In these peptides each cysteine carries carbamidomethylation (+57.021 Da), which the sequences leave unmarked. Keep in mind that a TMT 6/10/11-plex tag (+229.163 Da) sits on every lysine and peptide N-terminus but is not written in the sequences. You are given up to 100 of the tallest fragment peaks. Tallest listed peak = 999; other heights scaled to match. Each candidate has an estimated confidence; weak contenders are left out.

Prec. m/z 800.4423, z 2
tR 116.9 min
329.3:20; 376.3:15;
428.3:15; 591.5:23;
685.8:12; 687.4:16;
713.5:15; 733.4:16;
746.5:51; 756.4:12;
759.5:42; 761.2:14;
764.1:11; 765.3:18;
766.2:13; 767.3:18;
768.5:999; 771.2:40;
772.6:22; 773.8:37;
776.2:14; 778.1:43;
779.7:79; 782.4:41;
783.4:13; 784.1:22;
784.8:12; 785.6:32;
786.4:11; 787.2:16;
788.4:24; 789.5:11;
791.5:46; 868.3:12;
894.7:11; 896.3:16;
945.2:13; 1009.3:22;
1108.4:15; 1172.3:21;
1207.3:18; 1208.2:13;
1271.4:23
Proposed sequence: VVYSAFLM(ox)ATPR (confidence 90%)
Modified residues: oxidation on M8; Formula: C71[13C]4H119N16[15N]O19S; Calculated monoisotopic mass: 1598.8693 Da; Share of listed intensity explained: 6%; Bond coverage: 2 of 11; Species: Homo sapiens
Peak identities: {"791.5": "precursor-H2O 2+", "1271.4": "y11", "1172.3": "y10", "329.3": "b1"}

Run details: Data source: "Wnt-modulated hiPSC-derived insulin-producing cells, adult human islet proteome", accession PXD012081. Sample from Homo sapiens. The sample: run type: fraction series; material: hiPSC-derived pancreatic endocrine cells and adult pancreatic islets (mixed in TMT pool); extract: basic pH reversed-phase peptide fraction. The enzyme used for digestion was trypsin. Acquisition: CID on Orbitrap Fusion. Low-resolution MS/MS; allow 0.5 m/z on fragment masses.